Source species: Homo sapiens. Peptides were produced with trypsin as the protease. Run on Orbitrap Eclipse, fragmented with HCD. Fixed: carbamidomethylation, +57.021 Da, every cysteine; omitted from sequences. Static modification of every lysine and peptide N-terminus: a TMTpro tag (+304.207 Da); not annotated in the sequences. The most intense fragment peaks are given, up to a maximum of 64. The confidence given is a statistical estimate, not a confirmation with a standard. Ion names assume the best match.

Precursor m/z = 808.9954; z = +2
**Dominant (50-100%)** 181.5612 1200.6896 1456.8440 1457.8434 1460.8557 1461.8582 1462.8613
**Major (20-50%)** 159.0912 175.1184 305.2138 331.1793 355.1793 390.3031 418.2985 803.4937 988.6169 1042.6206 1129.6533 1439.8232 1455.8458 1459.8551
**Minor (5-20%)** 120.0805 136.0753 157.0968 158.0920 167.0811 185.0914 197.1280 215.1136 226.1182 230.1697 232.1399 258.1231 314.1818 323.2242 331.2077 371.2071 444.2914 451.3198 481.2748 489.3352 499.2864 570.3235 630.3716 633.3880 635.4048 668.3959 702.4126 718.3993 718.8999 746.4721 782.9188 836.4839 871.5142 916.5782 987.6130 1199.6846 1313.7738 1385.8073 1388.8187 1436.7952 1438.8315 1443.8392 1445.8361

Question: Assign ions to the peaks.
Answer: y1-NH3 at 158.0920 | W immonium at 159.0912 | y1 at 175.1184 | y2-NH3 at 215.1136 | y2 at 232.1399 | cleaved tag at 305.2138 | y3-NH3 at 314.1818 | y3 at 331.2077 | int(LAW) at 371.2071 | a1 at 390.3031 | b1 at 418.2985 | y4 at 444.2914 | b2 at 489.3352 | y5 at 630.3716 | b4 at 633.3880 | b5 at 746.4721 | b6 at 803.4937 | y8 at 871.5142 | b7 at 916.5782 | b8 at 987.6130 | y12 at 1199.6846

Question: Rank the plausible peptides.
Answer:
* IASGLGLAWIVGR	99%

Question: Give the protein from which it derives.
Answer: Glutathione S-transferase 3, mitochondrial (MGST3, O14880), residues 85 to 97.

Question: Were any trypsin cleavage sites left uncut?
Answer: None were missed.